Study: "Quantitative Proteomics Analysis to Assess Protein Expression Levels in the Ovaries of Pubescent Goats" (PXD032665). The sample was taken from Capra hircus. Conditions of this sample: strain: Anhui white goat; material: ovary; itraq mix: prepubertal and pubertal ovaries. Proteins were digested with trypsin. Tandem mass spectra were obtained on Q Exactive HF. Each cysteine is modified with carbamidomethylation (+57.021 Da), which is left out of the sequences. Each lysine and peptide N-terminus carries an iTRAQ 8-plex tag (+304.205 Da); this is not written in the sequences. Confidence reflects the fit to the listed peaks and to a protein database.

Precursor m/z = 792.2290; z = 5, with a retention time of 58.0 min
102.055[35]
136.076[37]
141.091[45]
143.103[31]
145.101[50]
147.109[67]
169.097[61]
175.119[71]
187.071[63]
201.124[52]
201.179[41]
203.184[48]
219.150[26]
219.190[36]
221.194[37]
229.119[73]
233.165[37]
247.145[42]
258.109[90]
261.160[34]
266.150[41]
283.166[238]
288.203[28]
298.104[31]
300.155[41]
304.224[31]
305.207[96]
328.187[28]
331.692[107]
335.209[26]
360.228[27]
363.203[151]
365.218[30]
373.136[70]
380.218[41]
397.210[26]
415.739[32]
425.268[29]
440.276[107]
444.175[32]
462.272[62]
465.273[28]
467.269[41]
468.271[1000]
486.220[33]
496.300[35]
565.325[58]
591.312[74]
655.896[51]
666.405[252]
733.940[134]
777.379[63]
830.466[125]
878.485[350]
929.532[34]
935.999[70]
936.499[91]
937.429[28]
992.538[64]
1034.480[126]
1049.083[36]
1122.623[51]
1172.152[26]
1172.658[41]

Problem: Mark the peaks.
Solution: y1 +R at 175.119; y2 +I at 288.203; y4 +AH at 496.300; y6 +GI at 666.405; y8 +PD at 878.485; y9++ +K at 655.896; y11++ +GV at 733.940; y15++ at 935.999; y16++ +I at 992.538; y17++ +L at 1049.083; y18++ +F at 1122.623; y19++ +V at 1172.152; b1 +Y at 468.271; b2 +P at 565.325; b5 +PPA at 830.466; b6 +V at 929.532; a1 at 440.276; internal-PA at 169.097; internal-AD at 187.071; internal-VE-CO at 201.124; internal-VF-CO at 219.150; internal-VE at 229.119; internal-FL-CO at 233.165; internal-VF at 247.145; internal-ADA at 258.109; internal-FL at 261.160; internal-PPA at 266.150; internal-AVE at 300.155; internal-DIV at 328.187; internal-IVF at 360.228; internal-PPPA at 363.203; internal-PPAV at 365.218; internal-DAAD at 373.136; internal-PAVE at 397.210; internal-PPPAV at 462.272; internal-PPPAVE at 591.312; immonium E at 102.055; immonium Y at 136.076; y15++ M+1 at 936.499; y19++ M+1 at 1172.658

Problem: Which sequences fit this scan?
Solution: YPPPAVEADAADIVFLIDSSDGVKPDGIAHIR
Conf.: 99%
Other contenders: n/a